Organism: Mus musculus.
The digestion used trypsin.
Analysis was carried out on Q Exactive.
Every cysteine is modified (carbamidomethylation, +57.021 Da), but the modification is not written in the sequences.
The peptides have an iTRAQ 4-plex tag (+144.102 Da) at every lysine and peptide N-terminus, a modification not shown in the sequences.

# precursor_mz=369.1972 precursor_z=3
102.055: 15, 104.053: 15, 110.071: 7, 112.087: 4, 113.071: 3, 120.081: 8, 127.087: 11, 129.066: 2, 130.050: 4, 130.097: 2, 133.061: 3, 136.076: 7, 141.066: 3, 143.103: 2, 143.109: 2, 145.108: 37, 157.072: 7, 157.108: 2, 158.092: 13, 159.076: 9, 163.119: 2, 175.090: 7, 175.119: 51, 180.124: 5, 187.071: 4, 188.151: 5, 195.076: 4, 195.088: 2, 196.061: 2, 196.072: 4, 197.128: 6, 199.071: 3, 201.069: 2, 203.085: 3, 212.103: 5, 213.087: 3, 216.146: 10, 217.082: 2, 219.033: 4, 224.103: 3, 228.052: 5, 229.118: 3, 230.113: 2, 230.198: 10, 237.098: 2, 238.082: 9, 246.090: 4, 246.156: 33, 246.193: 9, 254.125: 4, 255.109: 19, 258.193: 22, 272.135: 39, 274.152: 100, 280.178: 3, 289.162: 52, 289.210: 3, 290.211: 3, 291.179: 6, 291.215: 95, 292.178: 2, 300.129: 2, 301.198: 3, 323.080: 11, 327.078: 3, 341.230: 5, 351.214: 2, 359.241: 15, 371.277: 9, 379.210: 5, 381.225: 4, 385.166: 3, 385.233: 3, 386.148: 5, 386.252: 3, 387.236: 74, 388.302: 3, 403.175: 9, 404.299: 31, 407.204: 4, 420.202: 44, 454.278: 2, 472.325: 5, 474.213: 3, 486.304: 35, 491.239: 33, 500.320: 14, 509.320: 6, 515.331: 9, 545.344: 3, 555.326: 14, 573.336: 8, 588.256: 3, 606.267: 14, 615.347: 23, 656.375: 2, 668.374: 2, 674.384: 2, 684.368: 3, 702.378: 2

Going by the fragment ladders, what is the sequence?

The uncharged mass of the precursor at m/z 369.1972 (3+) is 1104.570 Da.

Take water plus a proton (19.018) as the start and read the y series from the C-terminus:
y1 175.119: +156.101 = R
y2 289.162: +114.043 = N
y3 420.202: +131.040 = M
y4 491.239: +71.037 = A
y5 606.267: +115.028 = D
Delta mass, final y ion to intact peptide (MH+): 499.31 = a gap that this step does not resolve

With a proton (1.007) as the starting point, the b ladder from the N-terminus reads:
b1 274.152: +273.145 = E with the terminal +144.10
b2 387.236: +113.084 = L/I
b3 500.320: +113.084 = L/I
b4 615.347: +115.027 = D

The peptide EILDAMNR is the match, with a theoretical mass of 1104.572 Da. Telling L from I takes more than these masses.

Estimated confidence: 99%
Matched peaks: 274.152 [b1], 387.236 [b2], 289.162 [y2], 175.119 [y1], 420.202 [y3], 272.135 [y2-NH3], 145.108 [cleaved tag], 246.156 [a1], 491.239 [y4], 615.347 [b4], 104.053 [immonium M], 359.241 [a2], 102.055 [immonium E], 500.320 [b3], 606.267 [y5], 158.092 [y1-NH3], 159.076 [internal DA-CO], 403.175 [y3-NH3], 175.090 [internal AM-CO], 472.325 [a3], 112.087 [immonium R-NH3], 187.071 [internal DA], 246.090 [internal MN], 474.213 [y4-NH3], 588.256 [y5-H2O], 229.118 [internal LD], 203.085 [internal AM], 157.108 [y1-H2O], 668.374 [b5-H2O]